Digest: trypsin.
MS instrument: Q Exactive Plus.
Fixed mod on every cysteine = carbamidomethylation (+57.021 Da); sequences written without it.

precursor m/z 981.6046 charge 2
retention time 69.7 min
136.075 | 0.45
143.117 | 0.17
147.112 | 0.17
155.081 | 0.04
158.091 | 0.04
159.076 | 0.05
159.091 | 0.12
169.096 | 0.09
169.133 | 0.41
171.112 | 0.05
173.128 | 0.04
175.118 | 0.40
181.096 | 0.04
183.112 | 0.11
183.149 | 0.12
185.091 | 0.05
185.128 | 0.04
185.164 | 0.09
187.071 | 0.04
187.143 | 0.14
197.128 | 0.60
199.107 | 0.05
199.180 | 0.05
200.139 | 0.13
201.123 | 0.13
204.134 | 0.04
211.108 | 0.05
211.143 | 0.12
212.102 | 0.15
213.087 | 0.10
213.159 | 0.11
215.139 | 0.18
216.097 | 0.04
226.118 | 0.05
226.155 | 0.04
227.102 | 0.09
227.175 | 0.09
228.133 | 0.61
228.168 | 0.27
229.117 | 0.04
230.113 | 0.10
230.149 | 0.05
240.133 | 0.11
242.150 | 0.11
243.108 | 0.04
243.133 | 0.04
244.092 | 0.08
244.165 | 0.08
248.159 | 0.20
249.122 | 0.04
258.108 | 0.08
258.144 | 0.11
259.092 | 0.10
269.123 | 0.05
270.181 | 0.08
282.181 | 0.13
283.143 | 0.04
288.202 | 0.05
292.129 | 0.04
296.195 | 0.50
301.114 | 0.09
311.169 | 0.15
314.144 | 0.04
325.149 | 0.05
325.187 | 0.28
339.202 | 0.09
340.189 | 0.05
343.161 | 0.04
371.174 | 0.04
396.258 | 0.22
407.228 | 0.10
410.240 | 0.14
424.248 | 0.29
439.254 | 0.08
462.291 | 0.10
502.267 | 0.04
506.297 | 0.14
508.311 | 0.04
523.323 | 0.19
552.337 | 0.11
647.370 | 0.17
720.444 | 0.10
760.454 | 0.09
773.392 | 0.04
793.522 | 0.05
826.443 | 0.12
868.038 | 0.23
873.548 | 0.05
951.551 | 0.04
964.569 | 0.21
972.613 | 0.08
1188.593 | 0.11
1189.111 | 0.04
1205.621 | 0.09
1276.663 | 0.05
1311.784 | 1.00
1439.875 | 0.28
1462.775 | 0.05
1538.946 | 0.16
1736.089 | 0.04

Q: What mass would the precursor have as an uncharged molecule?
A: The calculation (m/z − 1.00728) × 2 returns 1961.195 Da.

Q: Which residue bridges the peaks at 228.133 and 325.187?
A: Gap 97.054: proline (P), residue mass 97.053.

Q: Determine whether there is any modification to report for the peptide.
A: None to report.

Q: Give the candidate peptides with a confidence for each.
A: LNPVVKPLEVLLGQTITK - 0.99

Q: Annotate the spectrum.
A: y12 1311.784, b2 228.133, PVV internal 296.195, b3 325.187, y13 1439.875, y16(2+) 868.038, y2 248.159, b5 523.323, y6 647.370, y1 147.112, y14 1538.946, NPV internal 311.169, NPVV internal 410.240, b5-NH3 506.297, a2 200.139, PLEVL internal 552.337, b4-NH3 407.228, y4 462.291, y13(2+) 720.444, y7 760.454, PLEV internal 439.254, y9 972.613, b2-NH3 211.108, y8 873.548, y2-H2O 230.149

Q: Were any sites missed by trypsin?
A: Count: 0.

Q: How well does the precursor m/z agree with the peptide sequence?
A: m/z calculated: 981.6035. Resulting error: +1.1 ppm.

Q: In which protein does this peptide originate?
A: Phosphoglycerate kinase (PGK2, Q9LLY5), residues 124 to 141.